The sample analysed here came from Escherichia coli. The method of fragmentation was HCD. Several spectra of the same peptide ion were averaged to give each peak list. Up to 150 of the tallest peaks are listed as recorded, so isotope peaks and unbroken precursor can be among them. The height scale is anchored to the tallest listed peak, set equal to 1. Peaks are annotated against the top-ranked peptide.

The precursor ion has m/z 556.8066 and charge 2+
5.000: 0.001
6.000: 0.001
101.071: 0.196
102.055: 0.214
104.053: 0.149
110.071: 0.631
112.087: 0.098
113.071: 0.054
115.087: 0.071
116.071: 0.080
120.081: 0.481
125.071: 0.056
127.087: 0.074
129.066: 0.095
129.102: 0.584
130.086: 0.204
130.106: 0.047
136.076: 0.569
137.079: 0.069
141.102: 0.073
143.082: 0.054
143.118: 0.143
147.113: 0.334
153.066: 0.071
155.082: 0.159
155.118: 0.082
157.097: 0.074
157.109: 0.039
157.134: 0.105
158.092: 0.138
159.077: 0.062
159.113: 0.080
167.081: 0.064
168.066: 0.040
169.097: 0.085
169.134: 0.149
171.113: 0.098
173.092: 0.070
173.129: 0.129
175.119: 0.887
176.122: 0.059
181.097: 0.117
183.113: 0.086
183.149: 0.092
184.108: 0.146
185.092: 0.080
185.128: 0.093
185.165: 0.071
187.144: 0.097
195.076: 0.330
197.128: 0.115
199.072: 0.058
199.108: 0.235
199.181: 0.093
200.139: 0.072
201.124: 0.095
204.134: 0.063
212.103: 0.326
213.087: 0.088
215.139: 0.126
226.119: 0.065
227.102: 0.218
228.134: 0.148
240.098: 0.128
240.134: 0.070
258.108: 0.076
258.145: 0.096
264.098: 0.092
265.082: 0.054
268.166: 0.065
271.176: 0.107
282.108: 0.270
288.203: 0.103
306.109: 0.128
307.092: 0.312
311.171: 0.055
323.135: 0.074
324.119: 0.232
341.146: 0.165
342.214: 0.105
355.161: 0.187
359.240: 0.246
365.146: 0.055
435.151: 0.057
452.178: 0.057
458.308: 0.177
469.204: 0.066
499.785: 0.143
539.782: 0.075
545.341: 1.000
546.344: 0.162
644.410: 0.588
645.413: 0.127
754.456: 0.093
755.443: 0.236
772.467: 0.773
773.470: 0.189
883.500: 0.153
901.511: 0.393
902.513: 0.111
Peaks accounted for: 175.119 y1 +R, 288.203 y2 +L, 359.240 y3 +A, 458.308 y4 +V, 545.341 y5 +S, 644.410 y6 +V, 772.467 y7 +Q, 901.511 y8 +E, 499.785 y9++ +P, 212.103 b2 +NP, 341.146 b3 +E, 469.204 b4 +Q, 157.109 y1-H2O, 158.092 y1-NH3, 271.176 y2-NH3, 342.214 y3-NH3, 754.456 y7-H2O, 755.443 y7-NH3, 883.500 y8-H2O, 195.076 b2-NH3, 323.135 b3-H2O, 324.119 b3-NH3, 452.178 b4-NH3, 184.108 a2, 143.118 internal VA-CO, 157.134 internal AL-CO, 171.113 internal VA, 185.128 internal AL, 199.108 internal PE-CO, 200.139 internal QV-CO, 227.102 internal PE, 228.134 internal QV, 240.098 internal EQ-H2O, 240.134 internal SVA-H2O, 258.108 internal EQ, 258.145 internal SVA, 355.161 internal PEQ, 101.071 imm(Q), 102.055 imm(E), 112.087 imm(R-NH3), 176.122 y1 13C, 546.344 y5 13C, 645.413 y6 13C, 773.470 y7 13C, 902.513 y8 13C
Likeliest peptide: NPEQVSVALR
Match confidence: 99%
Modified residues: none | Elemental formula: C47H81N15O16 | Explained intensity: 57% | Protein match: HTH-type transcriptional regulator GntR (gntR, P0ACP5) | Residues: 28-37 | Protein's organism: Escherichia coli | Stretches of unproven order: none